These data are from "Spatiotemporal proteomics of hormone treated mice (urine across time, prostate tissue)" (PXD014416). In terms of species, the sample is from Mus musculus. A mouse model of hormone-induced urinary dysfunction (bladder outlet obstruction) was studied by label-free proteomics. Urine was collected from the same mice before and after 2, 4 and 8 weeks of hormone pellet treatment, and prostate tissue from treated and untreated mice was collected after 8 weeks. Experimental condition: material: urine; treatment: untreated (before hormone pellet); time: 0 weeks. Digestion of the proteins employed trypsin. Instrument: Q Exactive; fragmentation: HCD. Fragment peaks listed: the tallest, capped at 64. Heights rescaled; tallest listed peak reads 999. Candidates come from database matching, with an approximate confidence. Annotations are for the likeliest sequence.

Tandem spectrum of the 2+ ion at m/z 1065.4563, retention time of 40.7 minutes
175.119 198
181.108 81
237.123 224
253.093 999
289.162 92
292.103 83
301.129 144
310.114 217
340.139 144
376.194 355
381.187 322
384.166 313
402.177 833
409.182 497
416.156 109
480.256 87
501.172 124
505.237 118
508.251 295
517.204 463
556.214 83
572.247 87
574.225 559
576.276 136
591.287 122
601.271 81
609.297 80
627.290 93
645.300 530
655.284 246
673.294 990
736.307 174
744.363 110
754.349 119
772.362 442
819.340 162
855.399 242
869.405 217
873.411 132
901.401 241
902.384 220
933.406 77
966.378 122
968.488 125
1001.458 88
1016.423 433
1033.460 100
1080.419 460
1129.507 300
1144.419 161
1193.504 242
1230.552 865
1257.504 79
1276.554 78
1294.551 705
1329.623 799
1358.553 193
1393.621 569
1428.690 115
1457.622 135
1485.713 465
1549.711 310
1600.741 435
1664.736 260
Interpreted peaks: 175.12 = y1, 237.12 = a2, 253.09 = int HD, 289.16 = y2, 301.13 = int YH, 310.11 = int HDG, 376.19 = y3, 384.17 = b3-H2O, 402.18 = b3, 409.18 = int HDGV, 416.16 = int YHD, 505.24 = y4, 517.20 = b4, 556.21 = b5-H2O, 574.23 = b5, 576.28 = y5, 645.30 = a6, 655.28 = b6-H2O, 673.29 = b6, 736.31 = y6, 744.36 = a7, 754.35 = b7-H2O, 772.36 = b7, 819.34 = y7-CH4SO, 855.40 = b8-H2O, 873.41 = b8, 901.40 = y16-CH4SO++, 933.41 = y16++, 966.38 = y8-CH4SO, 968.49 = b9-H2O, 1033.46 = precursor-CH4SO++, 1080.42 = y9-CH4SO, 1144.42 = y9, 1193.50 = y10-CH4SO, 1230.55 = b11-NH3, 1257.50 = y10, 1294.55 = y11-CH4SO, 1358.55 = y11, 1393.62 = y12-CH4SO, 1457.62 = y12, 1549.71 = y14-CH4SO, 1664.74 = y15-CH4SO
Rank 1: TYHDGVVTINM[Oxidation]M[Oxidation]C[Carbamidomethyl]AESNR, probability 99%
Mods: oxidation on M11, oxidation on M12 and carbamidomethylation on C13
Formula: C85H136N26O32S3
Error: +0.2 ppm
Matched intensity: 73%
Backbone bonds with an ion: 14 of 17
Organism: Mus musculus
Measured neutral mass: 2128.898 Da
Order not fixed by the main ion series: T1-Y2, N10-M12